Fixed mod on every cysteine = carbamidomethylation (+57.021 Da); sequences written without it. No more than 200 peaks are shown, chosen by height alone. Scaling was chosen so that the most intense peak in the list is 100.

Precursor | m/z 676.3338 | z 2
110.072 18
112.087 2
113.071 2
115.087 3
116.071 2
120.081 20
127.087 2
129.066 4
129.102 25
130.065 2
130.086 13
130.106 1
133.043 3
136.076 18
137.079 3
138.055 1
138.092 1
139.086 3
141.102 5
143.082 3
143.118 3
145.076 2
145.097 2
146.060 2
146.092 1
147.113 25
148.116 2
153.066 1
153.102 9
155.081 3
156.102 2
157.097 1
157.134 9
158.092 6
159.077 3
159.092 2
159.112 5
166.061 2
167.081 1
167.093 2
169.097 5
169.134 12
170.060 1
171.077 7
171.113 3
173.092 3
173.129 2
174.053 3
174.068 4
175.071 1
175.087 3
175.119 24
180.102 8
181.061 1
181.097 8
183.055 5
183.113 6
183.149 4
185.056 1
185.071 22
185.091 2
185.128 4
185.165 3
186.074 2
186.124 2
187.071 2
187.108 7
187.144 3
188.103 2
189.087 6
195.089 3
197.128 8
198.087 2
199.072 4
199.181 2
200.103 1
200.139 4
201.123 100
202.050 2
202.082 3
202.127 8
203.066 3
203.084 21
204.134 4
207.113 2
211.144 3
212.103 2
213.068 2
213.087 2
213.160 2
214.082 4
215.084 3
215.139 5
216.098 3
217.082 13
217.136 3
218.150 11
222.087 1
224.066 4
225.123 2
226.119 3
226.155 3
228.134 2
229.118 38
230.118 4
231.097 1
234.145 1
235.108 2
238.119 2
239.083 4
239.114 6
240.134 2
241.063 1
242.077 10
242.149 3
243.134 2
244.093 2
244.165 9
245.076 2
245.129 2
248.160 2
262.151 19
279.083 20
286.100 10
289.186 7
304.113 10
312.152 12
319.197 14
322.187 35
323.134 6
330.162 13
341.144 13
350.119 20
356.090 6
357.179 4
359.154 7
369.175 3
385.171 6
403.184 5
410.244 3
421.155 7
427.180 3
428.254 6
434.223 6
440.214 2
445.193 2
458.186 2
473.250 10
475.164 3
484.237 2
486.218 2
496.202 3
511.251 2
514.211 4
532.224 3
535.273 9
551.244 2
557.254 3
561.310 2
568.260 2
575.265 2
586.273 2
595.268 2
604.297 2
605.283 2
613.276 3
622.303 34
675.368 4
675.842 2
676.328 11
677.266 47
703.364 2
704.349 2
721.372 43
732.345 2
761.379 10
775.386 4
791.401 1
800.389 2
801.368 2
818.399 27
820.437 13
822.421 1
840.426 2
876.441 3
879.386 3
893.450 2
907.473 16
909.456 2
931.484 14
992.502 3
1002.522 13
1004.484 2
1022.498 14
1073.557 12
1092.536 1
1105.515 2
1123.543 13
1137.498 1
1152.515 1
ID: DLTDSVVSTDTAK, 99%
Molecular formula: C55H94N14O25; Theoretical neutral mass: 1350.6515 Da; Share of listed intensity explained: 35%; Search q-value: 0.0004; Protein: Reversion-inducing cysteine-rich protein with Kazal motifs (LOC118271886, A0A9R0D8D3); Residues: 206-218; Measured neutral mass: 1350.653 Da; Order not fixed by the main ion series: D1-L2
Fragment ions: 201.123 -> a2 | 721.372 -> y7 | 229.118 -> b2 | 622.303 -> y6 | 129.102 -> y1-H2O | 147.113 -> y1 | 907.473 -> y9 | 319.197 -> y3 | 1022.498 -> y10 | 1123.543 -> y11 | 130.086 -> y1-NH3 | 820.437 -> y8 | 330.162 -> b3 | 312.152 -> b3-H2O | 676.328 -> precursor^2 | 218.150 -> y2 | 304.113 -> int(TDS) | 535.273 -> y5 | 202.127 -> a2 isotope | 434.223 -> y4 | 403.184 -> int(TDSV) | 514.211 -> b5-H2O | 200.139 -> y2-H2O | 427.180 -> b4-H2O | 532.224 -> b5 | 613.276 -> b6-H2O | 604.297 -> y6-H2O | 445.193 -> b4 | 703.364 -> y7-H2O | 605.283 -> y6-NH3 | 1004.484 -> y10-H2O | 148.116 -> y1 isotope | 704.349 -> y7-NH3 | 130.106 -> y1-H2O isotope

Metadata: Organisms in this study: Spodoptera frugiperda and Trichoplusia ni. The sample: strain: Sf21; material: cells; extract: tryptic peptides, high pH reversed-phase prefractionated; method: MaxQuant Andromeda peak list, HCD FTMS. Enzyme used for proteolysis: trypsin. Note that fragments of known charge are reported as if singly charged.